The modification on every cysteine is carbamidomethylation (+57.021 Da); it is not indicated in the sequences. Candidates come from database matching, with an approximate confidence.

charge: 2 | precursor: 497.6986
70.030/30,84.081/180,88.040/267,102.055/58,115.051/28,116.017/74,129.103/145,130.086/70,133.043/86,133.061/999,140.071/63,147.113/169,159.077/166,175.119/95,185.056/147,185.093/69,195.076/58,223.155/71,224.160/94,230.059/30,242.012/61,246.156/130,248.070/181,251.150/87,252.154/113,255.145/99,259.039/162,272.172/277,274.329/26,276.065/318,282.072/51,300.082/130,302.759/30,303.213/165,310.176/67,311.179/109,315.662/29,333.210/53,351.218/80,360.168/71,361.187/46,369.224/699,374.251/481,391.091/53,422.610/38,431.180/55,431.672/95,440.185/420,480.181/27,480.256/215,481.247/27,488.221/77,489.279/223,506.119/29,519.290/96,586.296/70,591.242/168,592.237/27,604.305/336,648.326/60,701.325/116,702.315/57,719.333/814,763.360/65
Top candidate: DCDDDARK - almost certain, 99%
Modifications: only the fixed ones
Formula: C36H59N13O18S
Calculated monoisotopic mass: 993.3822 Da
Mass error: +0.5 ppm
Backbone bonds with an ion: 7 of 7
Protein match: Proline dehydrogenase 1, mitochondrial (slgA, Q04499)
Position in protein: 558-565
Protein's organism: Drosophila melanogaster
Neutral mass: 993.383 Da
Residues the ladder does not order: none
Assignments: y1 = 147.113; y2 = 303.213; y3 = 374.251; y4 = 489.279; y5 = 604.305; y6 = 719.333; y6++ = 360.168; y7++ = 440.185; b2 = 276.065; b3 = 391.091; b4 = 506.119; y1-H2O = 129.103; y1-NH3 = 130.086; y5-H2O = 586.296; y6-H2O = 701.325; y7-H2O++ = 431.180; y7-NH3++ = 431.672; a1 = 88.040; a2 = 248.070; immonium K-NH3 = 84.081; immonium C(cam) = 133.043

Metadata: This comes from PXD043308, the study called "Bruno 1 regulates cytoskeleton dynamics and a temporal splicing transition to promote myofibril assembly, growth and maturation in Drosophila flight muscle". The sample derives from Drosophila melanogaster. Sample details: material: flight muscle. Proteolytic enzyme: trypsin. Spectra from Q Exactive HF, fragmentation method HCD.